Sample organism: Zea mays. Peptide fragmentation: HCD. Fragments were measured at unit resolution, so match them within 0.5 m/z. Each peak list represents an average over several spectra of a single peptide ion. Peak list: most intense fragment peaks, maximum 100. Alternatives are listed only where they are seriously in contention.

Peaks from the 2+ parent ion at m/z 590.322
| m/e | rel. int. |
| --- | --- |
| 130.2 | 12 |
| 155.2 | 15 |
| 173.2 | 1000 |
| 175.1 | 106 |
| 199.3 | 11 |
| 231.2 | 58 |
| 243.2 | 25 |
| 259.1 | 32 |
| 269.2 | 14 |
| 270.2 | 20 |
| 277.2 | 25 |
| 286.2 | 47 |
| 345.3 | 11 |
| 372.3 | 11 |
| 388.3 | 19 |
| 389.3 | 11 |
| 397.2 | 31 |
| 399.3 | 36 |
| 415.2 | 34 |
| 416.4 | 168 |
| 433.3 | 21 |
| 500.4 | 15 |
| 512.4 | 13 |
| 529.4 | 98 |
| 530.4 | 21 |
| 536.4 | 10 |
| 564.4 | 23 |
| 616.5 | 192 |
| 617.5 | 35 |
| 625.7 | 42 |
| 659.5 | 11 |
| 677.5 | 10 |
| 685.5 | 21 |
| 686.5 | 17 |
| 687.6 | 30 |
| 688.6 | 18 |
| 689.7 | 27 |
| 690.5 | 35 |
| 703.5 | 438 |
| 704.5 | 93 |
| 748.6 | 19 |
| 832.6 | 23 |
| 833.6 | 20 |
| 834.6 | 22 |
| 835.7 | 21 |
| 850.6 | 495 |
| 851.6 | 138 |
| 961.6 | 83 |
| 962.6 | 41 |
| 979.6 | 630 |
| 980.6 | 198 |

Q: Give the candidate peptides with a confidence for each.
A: SIEFSSIIQR (very high)

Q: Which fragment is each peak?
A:
m/z 175.1: y1
m/z 416.4: y3
m/z 529.4: y4
m/z 616.5: y5
m/z 703.5: y6
m/z 850.6: y7
m/z 979.6: y8
m/z 564.4: b5
m/z 286.2: y2-NH3
m/z 399.3: y3-NH3
m/z 685.5: y6-H2O
m/z 832.6: y7-H2O
m/z 961.6: y8-H2O
m/z 173.2: a2
m/z 530.4: y4+i
m/z 617.5: y5+i
m/z 704.5: y6+i
m/z 851.6: y7+i
m/z 980.6: y8+i

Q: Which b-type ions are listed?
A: b5.

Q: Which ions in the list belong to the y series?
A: y1, y3, y4, y5, y6, y7 and y8.

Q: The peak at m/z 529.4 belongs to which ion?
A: At m/z 529.4 the ion is y4, which denotes the last 4 residues (IIQR), charge 1+.